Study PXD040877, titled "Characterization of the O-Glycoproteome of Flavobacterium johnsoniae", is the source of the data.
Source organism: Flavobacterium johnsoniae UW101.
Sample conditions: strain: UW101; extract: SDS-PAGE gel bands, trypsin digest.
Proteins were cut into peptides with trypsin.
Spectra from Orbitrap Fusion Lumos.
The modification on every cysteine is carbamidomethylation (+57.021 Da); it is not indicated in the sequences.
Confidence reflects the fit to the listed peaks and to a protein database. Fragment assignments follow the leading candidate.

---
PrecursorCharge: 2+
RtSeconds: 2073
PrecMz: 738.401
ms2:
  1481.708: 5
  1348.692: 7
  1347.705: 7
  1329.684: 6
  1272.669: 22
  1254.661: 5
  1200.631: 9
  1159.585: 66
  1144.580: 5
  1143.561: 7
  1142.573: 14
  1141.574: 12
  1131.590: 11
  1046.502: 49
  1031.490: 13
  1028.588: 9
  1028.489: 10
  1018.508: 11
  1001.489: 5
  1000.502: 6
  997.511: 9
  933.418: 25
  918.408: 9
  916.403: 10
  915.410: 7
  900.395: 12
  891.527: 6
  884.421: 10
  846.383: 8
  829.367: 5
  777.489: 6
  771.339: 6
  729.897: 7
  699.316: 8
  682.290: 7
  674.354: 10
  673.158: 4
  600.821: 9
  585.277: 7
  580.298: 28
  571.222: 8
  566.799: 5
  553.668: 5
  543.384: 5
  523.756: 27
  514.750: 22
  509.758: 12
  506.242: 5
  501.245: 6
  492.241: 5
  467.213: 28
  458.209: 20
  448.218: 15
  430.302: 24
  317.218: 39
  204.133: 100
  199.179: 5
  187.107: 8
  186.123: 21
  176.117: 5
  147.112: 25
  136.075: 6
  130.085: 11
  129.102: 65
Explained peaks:
ion	m/z
y1	147.112
y2	204.133
y3	317.218
y4	430.302
y5	543.384
y7	777.489
y8	891.527
y9	1028.588
y11	1200.631
y11++	600.821
y12	1347.705
y12++	674.354
b4	448.218
b5	585.277
b6	699.316
b7	846.383
b8	933.418
b8++	467.213
b9	1046.502
b9++	523.756
b10	1159.585
b10++	580.298
b11	1272.669
b12	1329.684
y1-H2O	129.102
y1-NH3	130.085
y2-H2O	186.123
y2-NH3	187.107
b6-NH3	682.290
b7-NH3	829.367
b8-H2O	915.410
b8-H2O++	458.209
b9-H2O	1028.489
b9-H2O++	514.750
b10-H2O	1141.574
b11-H2O	1254.661
a9	1018.508
a10	1131.590
b10-H2O isotope	1142.573
Likeliest peptide: KFGDHNFSILIGK
Reliability: secure, 99%
Other candidates: none
Molecular formula: C69H106N18O18; Share of listed intensity explained: 81%; Cleavages seen: 11 of 12; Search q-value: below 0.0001; Protein's organism: Flavobacterium johnsoniae; Stretches of unproven order: G3-D4